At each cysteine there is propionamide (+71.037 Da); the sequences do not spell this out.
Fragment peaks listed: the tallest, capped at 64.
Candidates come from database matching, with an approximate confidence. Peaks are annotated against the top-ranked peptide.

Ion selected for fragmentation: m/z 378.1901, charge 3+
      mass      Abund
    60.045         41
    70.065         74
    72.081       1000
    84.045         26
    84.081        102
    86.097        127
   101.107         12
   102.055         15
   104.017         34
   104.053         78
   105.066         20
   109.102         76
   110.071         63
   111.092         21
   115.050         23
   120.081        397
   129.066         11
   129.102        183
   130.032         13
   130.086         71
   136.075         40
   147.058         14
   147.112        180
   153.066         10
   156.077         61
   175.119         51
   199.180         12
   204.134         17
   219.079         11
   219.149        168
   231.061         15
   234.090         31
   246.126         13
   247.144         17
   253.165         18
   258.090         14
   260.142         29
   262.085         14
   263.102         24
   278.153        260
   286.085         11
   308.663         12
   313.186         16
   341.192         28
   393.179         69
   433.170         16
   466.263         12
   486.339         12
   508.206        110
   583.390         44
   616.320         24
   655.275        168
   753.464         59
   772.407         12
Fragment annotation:
147.112  y1
204.134  y2
341.192  y3
616.320  y5
308.663  y5^2
772.407  y7
262.085  b2
129.102  y1-18
130.086  y1-17
60.045  a1
234.090  a2
219.149  VF-28 internal
247.144  VF internal
72.081  Imm-V
84.045  Imm-Q-17
84.081  Imm-K-17
101.107  Imm-K
110.071  Imm-H
120.081  Imm-F
Leading candidate: SCVGVFQHGK 0.80
Measured neutral mass: 1131.548 Da

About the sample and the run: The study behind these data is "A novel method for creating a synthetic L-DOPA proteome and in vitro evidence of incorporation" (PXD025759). Origin (species): Homo sapiens. Sample details: strain: SH-SY5Y; material: cell lysate tryptic digest (pooled, untreated cells); treatment: none (unconverted control digest); dose: none. Protease for the digest: trypsin. What were the spectra measured on? Q Exactive.